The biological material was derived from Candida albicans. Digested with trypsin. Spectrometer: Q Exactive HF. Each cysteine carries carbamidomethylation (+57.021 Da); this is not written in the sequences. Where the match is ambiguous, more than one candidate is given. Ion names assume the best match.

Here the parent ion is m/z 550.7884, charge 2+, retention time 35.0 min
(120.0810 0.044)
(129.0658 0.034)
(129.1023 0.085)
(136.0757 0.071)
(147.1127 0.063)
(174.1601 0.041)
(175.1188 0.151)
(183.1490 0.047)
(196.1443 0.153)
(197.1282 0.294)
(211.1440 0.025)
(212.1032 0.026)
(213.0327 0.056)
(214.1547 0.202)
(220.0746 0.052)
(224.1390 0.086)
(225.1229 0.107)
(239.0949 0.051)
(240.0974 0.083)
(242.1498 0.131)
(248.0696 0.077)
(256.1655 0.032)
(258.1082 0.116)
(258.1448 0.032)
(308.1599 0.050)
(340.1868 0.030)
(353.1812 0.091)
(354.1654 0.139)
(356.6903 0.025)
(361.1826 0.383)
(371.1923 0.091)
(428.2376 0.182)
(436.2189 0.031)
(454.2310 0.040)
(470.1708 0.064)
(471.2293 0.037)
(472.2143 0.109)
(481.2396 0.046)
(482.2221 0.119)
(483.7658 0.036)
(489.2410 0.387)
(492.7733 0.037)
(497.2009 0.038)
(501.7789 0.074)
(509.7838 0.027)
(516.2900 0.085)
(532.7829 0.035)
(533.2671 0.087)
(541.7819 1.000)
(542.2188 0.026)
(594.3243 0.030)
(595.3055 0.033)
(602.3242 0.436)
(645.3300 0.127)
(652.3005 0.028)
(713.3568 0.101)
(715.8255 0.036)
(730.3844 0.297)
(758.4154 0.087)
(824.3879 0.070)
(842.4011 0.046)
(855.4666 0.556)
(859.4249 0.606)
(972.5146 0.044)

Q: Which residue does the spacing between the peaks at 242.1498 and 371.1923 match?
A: The observed gap, 129.0425, agrees with the residue mass of glutamate (E), 129.0426.

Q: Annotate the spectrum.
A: y1 +R at 175.1188, y3 +GE at 361.1826, y4 +Q at 489.2410, y5 +L at 602.3242, y6 +Q at 730.3844, y7 +E at 859.4249, y8 +L at 972.5146, b2 +QL at 242.1498, b3 +E at 371.1923, y4-H2O at 471.2293, y4-NH3 at 472.2143, y6-NH3 at 713.3568, y6-H2O(2+) at 356.6903, y7-NH3 at 842.4011, b2-H2O at 224.1390, b2-NH3 at 225.1229, b3-H2O at 353.1812, b3-NH3 at 354.1654, b4-H2O at 481.2396, b4-NH3 at 482.2221, b5-H2O at 594.3243, b5-NH3 at 595.3055, a2 at 214.1547, prec-H2O(2+) at 541.7819, EQ-H2O internal at 240.0974, EQ internal at 258.1082

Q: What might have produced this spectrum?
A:
- QLEQLQGER - 99%

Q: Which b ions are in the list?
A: b2 and b3.

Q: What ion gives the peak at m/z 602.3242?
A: m/z 602.3242 is y5: the last 5 residues (LQGER), charge 1+.

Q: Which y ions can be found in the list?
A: y1, y3, y4, y5, y6, y7 and y8.